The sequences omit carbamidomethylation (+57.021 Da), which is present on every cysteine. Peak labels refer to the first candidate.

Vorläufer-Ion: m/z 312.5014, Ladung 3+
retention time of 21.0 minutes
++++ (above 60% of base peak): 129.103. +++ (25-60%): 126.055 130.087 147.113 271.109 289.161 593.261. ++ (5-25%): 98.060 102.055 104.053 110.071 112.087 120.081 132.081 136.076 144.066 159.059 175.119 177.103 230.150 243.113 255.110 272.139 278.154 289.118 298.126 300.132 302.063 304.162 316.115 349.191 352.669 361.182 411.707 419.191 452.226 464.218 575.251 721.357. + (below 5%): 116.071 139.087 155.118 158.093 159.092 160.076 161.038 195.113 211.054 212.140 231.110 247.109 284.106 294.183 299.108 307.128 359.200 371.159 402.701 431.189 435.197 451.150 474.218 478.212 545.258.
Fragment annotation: 129.103 -> y1-H2O+; 593.261 -> y5+; 147.113 -> y1+; 130.087 -> y1-NH3+; 104.053 -> M immonium; 316.115 -> int(EDA); 349.191 -> y3+; 411.707 -> y7++; 278.154 -> y2+; 575.251 -> y5-H2O+; 361.182 -> y6++; 464.218 -> y4+; 352.669 -> y6-NH3++; 721.357 -> y6+; 102.055 -> E immonium; 402.701 -> y7-H2O++; 474.218 -> int(TKED)
Proposed sequence: LTKEDAMK [0.99]
Modified residues: none; Molecular formula: C39H70N10O14S; Calculated mass: 934.4794 Da; Bond coverage: 7 of 7; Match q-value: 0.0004; Source protein: Ribosomal protein L11 (RpL11, Q5UAS8); Position in protein: 172-179; Species: Bombyx mori

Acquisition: Origin (species): Bombyx mori. Sample conditions: material: whole animal; time: pupa, day 3 post-pupation; stage: pupa. Peptides were generated by digestion with trypsin. MS/MS on Orbitrap Exploris 480, fragmentation by HCD.